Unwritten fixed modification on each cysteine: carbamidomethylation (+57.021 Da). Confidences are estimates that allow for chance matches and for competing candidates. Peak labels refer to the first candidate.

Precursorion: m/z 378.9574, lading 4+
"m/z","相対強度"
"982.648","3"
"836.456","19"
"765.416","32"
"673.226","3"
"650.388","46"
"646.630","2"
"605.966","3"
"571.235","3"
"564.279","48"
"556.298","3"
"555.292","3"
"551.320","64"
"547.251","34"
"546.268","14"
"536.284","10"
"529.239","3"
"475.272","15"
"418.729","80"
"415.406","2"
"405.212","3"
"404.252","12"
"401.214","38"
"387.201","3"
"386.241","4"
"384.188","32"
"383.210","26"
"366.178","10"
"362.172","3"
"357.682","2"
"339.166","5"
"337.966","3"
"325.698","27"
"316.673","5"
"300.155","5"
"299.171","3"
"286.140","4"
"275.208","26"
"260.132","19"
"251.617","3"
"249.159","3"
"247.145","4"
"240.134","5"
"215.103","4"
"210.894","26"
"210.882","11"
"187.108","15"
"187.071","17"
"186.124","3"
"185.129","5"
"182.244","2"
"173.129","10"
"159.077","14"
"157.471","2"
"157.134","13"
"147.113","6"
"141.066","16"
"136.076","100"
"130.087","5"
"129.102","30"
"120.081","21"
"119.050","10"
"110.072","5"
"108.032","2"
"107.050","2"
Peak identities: 147.113 -> y1 +K | 275.208 -> y2 +K | 404.252 -> y3 +E | 551.320 -> y4 +F | 650.388 -> y5 +V | 325.698 -> y5(2+) | 765.416 -> y6 +D | 383.210 -> y6(2+) | 836.456 -> y7 +A | 418.729 -> y7(2+) | 475.272 -> y8(2+) +L | 186.124 -> b2 +KG | 401.214 -> b4 +TN | 564.279 -> b5 +Y | 129.102 -> y1-18 | 130.087 -> y1-17 | 386.241 -> y3-18 | 384.188 -> b4-17 | 546.268 -> b5-18 | 547.251 -> b5-17 | 536.284 -> a5 | 141.066 -> int. GT-18 | 157.134 -> int. LA-28 | 159.077 -> int. GT | 185.129 -> int. LA | 187.071 -> int. AD | 187.108 -> int. DV-28 | 215.103 -> int. DV | 247.145 -> int. VF | 286.140 -> int. ADV | 300.155 -> int. LAD | 362.172 -> int. DVF | 387.201 -> int. FEK-18 | 405.212 -> int. FEK | 120.081 -> immonium F | 136.076 -> immonium Y
Leading candidate: KGTNYLADVFEKK
Confidence: firm, 99%
Formula: C69H109N17O21 | Matched intensity: 84% | Order not fixed by the main ion series: K1-G2, T3-N4

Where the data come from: The sample was taken from Homo sapiens. Recorded for this sample: strain: U2OS; material: cells; method: Q Exactive HF; fraction: F5. Enzymatic digestion was performed using trypsin. Precursor fragmentation: HCD.